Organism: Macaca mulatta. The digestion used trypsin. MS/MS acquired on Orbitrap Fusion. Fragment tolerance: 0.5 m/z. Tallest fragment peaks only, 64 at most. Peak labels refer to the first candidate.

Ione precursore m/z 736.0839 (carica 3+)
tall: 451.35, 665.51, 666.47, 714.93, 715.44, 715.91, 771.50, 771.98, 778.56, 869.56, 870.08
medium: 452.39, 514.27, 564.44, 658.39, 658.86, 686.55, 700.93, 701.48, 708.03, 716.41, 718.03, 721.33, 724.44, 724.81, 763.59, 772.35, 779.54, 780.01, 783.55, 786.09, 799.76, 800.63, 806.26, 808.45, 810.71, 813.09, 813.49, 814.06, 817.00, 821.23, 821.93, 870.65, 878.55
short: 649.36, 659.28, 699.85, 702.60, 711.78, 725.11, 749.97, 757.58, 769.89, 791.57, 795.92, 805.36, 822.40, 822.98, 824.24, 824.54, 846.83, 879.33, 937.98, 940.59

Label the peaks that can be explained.
y1 451.35 | y1 M+1 452.39 | y2 564.44 | b9 2+ 658.39 | y3 665.51 | y3 M+1 666.47 | b10 2+ 714.93 | b11 2+ 771.50 | y4 778.56 | y4 M+1 779.54 | b12 2+ 821.93 | b13-H2O 2+ 869.56 | b13 2+ 878.55 | b5 940.59

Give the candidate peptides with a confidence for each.
[TMTpro]-STFYHSSSNIITIK[TMTpro]
Certainty: very strong, 99%